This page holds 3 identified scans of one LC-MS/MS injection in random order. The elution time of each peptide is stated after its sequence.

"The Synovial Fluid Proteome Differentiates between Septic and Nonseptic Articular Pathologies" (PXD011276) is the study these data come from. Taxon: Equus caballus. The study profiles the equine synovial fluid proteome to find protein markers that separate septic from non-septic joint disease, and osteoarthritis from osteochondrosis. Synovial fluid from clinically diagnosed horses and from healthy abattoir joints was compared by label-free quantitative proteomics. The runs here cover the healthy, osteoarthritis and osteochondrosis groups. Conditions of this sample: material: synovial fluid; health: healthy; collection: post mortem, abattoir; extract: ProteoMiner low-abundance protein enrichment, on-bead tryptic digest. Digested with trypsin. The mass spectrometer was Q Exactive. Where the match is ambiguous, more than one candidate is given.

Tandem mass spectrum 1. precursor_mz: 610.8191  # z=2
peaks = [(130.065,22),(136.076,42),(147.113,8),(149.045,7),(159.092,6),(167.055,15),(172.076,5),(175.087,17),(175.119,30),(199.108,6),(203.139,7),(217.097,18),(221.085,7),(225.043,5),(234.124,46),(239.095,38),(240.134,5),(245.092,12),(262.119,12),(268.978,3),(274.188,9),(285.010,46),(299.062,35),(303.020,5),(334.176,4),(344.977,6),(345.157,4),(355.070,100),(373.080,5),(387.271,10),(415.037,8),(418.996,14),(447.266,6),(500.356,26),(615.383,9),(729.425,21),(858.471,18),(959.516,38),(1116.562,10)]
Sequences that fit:
1. NFTENDLLVR - near certain, 99%
Explained peaks:
234.12  a2
959.52  y8
175.12  y1
500.36  y4
729.43  y6
858.47  y7
245.09  b2-NH3
262.12  b2
387.27  y3
274.19  y2
615.38  y5
345.16  b3-H2O
RT: 41.5 min

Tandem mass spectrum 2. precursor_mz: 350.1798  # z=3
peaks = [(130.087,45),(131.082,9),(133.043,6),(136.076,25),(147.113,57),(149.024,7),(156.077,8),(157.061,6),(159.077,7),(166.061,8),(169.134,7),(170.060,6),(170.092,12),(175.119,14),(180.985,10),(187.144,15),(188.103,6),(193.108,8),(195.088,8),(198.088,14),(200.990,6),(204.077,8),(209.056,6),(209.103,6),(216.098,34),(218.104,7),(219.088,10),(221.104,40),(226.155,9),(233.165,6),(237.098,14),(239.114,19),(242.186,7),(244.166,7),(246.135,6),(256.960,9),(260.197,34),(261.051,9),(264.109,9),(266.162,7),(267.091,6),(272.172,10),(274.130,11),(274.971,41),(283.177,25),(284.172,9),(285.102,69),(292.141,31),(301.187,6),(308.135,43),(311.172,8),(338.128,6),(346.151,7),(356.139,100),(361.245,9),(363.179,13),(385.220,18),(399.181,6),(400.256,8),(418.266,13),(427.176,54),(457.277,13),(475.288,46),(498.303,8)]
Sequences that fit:
1. M(ox)HAAFGGTLK - near certain, 99%
Explained peaks:
356.14  b3
285.10  b2
147.11  y1
427.18  b4
475.29  y5
130.09  y1-NH3
221.10  b2-CH4SO
216.10  internal GGT
260.20  y2
292.14  b3-CH4SO
198.09  internal GGT-H2O
418.27  y4
457.28  y5-H2O
363.18  b4-CH4SO
361.25  y3
131.08  internal GT-CO
400.26  y4-H2O
242.19  y2-H2O
159.08  internal GT
338.13  b3-H2O
399.18  a4
209.10  internal HA
267.09  b2-H2O
RT: 20.4 min

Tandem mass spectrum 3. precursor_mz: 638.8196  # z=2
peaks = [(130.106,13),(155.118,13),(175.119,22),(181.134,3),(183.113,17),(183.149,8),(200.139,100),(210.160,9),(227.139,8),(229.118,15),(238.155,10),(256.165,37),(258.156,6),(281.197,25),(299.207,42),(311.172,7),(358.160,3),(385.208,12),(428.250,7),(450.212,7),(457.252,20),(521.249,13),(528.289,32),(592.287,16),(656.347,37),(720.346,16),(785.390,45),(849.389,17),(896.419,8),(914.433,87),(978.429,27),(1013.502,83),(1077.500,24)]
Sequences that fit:
1. AKVEEQAAQM(ox)R - near certain, 99%
Explained peaks:
200.14  b2
914.43  y8-CH4SO
1013.50  y9-CH4SO
785.39  y7-CH4SO
299.21  b3
656.35  y6-CH4SO
528.29  y5-CH4SO
978.43  y8
281.20  b3-H2O
1077.50  y9
175.12  y1
457.25  y4-CH4SO
183.11  b2-NH3
849.39  y7
720.35  y6
592.29  y5
229.12  internal VE
521.25  y4
450.21  y3
428.25  b4
258.16  y2-CH4SO
358.16  internal VEE
RT: 13.3 min